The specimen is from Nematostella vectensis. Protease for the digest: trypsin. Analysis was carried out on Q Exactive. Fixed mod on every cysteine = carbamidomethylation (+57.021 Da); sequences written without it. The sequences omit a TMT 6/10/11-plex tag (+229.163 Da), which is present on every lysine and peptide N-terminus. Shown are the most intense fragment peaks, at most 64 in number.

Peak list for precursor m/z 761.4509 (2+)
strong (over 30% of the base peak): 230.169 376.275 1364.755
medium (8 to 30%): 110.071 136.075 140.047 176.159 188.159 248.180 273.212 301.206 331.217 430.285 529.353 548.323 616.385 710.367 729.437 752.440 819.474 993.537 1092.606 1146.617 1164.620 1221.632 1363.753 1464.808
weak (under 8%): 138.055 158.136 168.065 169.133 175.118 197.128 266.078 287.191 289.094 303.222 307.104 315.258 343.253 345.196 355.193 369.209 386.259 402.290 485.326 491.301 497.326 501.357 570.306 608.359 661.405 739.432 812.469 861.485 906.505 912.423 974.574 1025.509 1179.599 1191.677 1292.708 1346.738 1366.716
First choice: TVVSSGTLGDK - 99%
Elemental formula: C60[13C]8H118N14[15N]2O22; Monoisotopic mass: 1520.8816 Da; Precursor error: +3.7 ppm; Bonds covered: 9 of 10; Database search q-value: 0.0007; Species: Nematostella vectensis; Precursor neutral mass: 1520.887 Da
Ions assigned:
y1 +K	376.28
y2 +D	491.30
y3 +G	548.32
y4 +L	661.41
y6 +GT	819.47
y7 +S	906.51
y8 +S	993.54
y9 +V	1092.61
y10 +V	1191.68
b1 +T	331.22
b2 +V	430.29
b3 +V	529.35
b4 +S	616.39
b7 +SGT	861.49
b8 +L	974.57
b10 +GD	1146.62
a1	303.22
a2	402.29
a3	501.36
parent-18^2+	752.44
whole tag	230.17